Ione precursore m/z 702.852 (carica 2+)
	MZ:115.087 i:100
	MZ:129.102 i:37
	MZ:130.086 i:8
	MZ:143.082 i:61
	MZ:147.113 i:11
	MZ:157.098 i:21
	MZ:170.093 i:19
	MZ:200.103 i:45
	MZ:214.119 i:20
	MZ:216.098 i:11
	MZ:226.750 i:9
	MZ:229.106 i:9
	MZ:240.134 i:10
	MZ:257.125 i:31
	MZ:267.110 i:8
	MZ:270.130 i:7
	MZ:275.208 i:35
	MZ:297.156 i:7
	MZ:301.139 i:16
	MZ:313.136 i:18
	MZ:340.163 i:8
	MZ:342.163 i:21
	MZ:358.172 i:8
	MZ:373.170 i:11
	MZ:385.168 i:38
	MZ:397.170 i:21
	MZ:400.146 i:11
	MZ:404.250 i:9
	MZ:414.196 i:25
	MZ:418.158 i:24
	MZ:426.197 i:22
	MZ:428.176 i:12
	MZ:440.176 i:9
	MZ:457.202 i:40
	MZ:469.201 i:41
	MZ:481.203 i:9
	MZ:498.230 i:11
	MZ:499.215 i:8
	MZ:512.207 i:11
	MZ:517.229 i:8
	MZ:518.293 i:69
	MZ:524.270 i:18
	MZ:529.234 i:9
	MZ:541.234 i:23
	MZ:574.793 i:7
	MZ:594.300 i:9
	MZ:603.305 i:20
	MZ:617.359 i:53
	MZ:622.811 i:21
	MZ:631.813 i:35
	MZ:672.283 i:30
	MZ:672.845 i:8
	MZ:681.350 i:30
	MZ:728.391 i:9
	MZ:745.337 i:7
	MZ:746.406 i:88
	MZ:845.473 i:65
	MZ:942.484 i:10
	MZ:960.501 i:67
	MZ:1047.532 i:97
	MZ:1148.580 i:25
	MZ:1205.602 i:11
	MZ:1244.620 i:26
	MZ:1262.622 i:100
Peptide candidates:
  (carb)-VGGTSDVEVNEKK | highly likely, 90%
Explained intensity: 67%
Bond coverage: 12 of 12
Measured neutral mass: 1403.689 Da
Order not fixed by the main ion series: none
Labelled peaks:
mz,ion
147.113,y1
275.208,y2
404.250,y3
518.293,y4
617.359,y5
746.406,y6
845.473,y7
960.501,y8
1047.532,y9
524.270,y9^2
1148.580,y10
574.793,y10^2
1205.602,y11
603.305,y11^2
1262.622,y12
631.813,y12^2
143.082,b1
200.103,b2
257.125,b3
358.172,b4
129.102,y1-H2O
130.086,y1-NH3
728.391,y6-H2O
942.484,y8-H2O
594.300,y11-H2O^2
1244.620,y12-H2O
622.811,y12-H2O^2
340.163,b4-H2O
115.087,a1
214.119,internal VN
216.098,internal GGT

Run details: Sample: Mus musculus. The digesting enzyme was trypsin. The fragmentation method was HCD.